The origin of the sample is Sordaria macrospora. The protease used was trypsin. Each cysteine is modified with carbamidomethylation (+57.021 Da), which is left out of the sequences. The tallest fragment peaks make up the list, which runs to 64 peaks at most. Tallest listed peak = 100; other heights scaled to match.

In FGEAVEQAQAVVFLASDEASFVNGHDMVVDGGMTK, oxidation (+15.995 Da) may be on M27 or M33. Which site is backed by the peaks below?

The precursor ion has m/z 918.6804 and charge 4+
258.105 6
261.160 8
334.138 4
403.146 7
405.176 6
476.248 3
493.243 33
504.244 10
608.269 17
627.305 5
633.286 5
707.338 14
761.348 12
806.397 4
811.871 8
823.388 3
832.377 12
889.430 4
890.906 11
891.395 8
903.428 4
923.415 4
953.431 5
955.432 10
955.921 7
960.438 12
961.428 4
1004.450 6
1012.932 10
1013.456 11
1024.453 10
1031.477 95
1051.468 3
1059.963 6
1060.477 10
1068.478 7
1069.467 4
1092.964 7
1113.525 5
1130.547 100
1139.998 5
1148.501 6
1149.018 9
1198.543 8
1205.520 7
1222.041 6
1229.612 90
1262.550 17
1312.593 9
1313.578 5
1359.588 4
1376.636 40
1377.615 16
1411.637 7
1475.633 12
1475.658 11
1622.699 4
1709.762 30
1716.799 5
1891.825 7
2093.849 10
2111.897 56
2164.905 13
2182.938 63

The observation of y5+ at 493.243, y6+ at 608.269 and y7+ at 707.338 is consistent with M27 and inconsistent with M33. The modification is located at M27, i.e. FGEAVEQAQAVVFLASDEASFVNGHDM[Oxidation]VVDGGMTK.

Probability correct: 99%
Peak labels:
- int(FL), 261.160
- b3+, 334.138
- int(ASDE), 403.146
- b4+, 405.176
- a5+, 476.248
- y5+, 493.243
- b5+, 504.244
- y6+, 608.269
- b6+, 633.286
- y7+, 707.338
- b7+, 761.348
- y8+, 806.397
- y15++, 811.871
- b8+, 832.377
- y17++, 890.906
- y9+, 953.431
- y18++, 955.432
- b9+, 960.438
- y19++, 1012.932
- b10-H2O+, 1013.456
- b10+, 1031.477
- y10+, 1068.478
- y32+++, 1113.525
- b11+, 1130.547
- y22-NH3++, 1139.998
- y22++, 1148.501
- y12-CH4SO+, 1198.543
- y11+, 1205.520
- y23++, 1222.041
- b12+, 1229.612
- y12+, 1262.550
- y25-NH3++, 1312.593
- y27-H2O++, 1411.637
- y14+, 1475.658
- y16+, 1709.762
- y17-CH4SO+, 1716.799
- y18-H2O+, 1891.825
- y20+, 2111.897
- y21-H2O+, 2164.905
- y21+, 2182.938